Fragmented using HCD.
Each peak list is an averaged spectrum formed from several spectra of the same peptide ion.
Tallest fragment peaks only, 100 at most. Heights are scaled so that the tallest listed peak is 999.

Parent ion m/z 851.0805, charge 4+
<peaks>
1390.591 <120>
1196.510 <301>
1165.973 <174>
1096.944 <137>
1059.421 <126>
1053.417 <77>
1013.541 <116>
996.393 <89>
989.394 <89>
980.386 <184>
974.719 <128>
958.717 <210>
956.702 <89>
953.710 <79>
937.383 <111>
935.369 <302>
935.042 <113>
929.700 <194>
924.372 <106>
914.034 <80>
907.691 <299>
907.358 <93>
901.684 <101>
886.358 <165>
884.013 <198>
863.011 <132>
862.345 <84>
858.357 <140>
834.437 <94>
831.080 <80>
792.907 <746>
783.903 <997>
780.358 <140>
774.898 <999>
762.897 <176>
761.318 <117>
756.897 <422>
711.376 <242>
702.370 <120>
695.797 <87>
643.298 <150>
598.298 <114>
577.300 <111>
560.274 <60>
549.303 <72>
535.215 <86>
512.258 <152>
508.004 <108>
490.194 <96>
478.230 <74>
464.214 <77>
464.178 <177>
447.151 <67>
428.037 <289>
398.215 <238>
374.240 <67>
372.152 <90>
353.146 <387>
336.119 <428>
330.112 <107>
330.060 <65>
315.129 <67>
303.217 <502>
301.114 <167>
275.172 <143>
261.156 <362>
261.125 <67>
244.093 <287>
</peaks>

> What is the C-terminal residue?
Lysine [K].

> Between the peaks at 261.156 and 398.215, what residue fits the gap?
It works out to 137.059, which fits histidine (H) (residue mass 137.059).

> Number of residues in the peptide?
31 residues long.

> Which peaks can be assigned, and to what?
261.16 = y3 | 301.11 = internal GDQ | 315.13 = internal DQA | 336.12 = b3 | 372.15 = internal GDQA | 398.22 = y4 | 447.15 = b4-NH3 | 464.18 = b4 | 512.26 = y5 | 535.22 = b5 | 643.30 = y6 | 695.80 = y13^2 | 761.32 = y14^2 | 780.36 = y7 | 858.36 = y16^2 | 907.36 = y25^3 | 989.39 = y18^2 | 1096.94 = y20^2 | 1196.51 = y11 | 1390.59 = y13

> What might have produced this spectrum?
YGDQAM(+15.99)AGM(+15.99)DHSQMMGHMGHGNMNHMNHGGK (fairly confident)

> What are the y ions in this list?
y3, y4, y5, y6, y7, y11, y13, y14, y16, y18, y20 and y25.